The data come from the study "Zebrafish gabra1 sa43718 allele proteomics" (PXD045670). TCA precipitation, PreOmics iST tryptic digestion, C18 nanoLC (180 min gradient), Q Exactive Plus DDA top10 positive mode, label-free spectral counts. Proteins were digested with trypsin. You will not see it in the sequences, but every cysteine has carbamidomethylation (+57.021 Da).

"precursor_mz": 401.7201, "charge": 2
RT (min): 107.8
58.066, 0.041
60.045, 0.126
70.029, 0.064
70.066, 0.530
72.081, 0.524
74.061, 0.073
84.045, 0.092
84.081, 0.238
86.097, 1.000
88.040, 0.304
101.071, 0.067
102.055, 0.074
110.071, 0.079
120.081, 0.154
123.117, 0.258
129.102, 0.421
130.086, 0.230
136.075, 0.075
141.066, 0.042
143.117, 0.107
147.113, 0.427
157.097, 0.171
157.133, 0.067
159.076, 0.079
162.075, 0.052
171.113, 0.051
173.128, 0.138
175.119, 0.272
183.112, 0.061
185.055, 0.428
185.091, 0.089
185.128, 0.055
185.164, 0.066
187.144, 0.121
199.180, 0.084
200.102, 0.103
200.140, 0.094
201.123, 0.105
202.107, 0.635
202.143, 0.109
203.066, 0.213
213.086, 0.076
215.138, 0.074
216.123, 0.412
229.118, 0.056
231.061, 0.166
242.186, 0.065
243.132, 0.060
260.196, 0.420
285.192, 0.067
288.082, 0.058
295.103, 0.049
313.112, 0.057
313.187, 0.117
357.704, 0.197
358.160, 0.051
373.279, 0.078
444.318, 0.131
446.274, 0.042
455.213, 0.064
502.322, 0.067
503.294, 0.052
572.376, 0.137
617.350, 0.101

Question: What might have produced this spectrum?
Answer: DDGAAILK
Match confidence: 0.99

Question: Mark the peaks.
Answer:
| m/z | ion |
|---|---|
| 84.081 | imm(K-NH3) |
| 86.097 | imm(L/I) |
| 88.040 | a1 |
| 129.102 | y1-H2O |
| 130.086 | y1-NH3 |
| 147.113 | y1 |
| 200.102 | internal-GAA |
| 203.066 | a2 |
| 231.061 | b2 |
| 242.186 | y2-H2O |
| 260.196 | y2 |
| 288.082 | b3 |
| 313.187 | internal-GAAI |
| 373.279 | y3 |
| 444.318 | y4 |
| 572.376 | y6 |

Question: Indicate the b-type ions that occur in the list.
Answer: b2 and b3.

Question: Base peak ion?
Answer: m/z 86.097 represents imm(L/I), namely the immonium ion of leucine or isoleucine.

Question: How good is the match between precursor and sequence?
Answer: A theoretical m/z of 401.7189 puts the error at +3.0 ppm.